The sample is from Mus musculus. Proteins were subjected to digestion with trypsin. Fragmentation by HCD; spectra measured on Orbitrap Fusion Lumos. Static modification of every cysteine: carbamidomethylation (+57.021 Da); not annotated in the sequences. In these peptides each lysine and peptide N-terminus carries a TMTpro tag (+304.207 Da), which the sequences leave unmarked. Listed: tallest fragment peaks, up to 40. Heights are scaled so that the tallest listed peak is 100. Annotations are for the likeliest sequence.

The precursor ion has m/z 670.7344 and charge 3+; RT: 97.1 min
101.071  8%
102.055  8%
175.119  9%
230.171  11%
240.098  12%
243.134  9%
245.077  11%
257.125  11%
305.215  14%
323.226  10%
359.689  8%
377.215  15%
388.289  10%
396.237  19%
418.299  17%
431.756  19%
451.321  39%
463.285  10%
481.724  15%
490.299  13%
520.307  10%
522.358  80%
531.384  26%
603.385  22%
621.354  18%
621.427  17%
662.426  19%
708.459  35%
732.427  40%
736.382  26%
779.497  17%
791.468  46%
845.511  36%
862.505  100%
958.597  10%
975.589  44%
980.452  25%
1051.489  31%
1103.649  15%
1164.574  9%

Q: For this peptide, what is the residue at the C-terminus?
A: Lysine (K).

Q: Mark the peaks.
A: [(451.321, "y1 +K"), (522.358, "y2 +A"), (621.427, "y3 +V"), (708.459, "y4 +S"), (779.497, "y5 +A"), (418.299, "b1 +I"), (531.384, "b2 +I"), (662.426, "b3 +M"), (791.468, "b4 +E"), (862.505, "b5 +A"), (975.589, "b6 +I"), (1103.649, "b7 +Q"), (257.125, "internal QQ"), (101.071, "imm(Q)"), (102.055, "imm(E)"), (305.215, "tag ion")]

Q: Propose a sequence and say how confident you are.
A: IIMEAIQQASVAK (very strong)

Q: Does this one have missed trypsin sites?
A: None were missed.

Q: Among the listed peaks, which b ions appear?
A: b1, b2, b3, b4, b5, b6 and b7.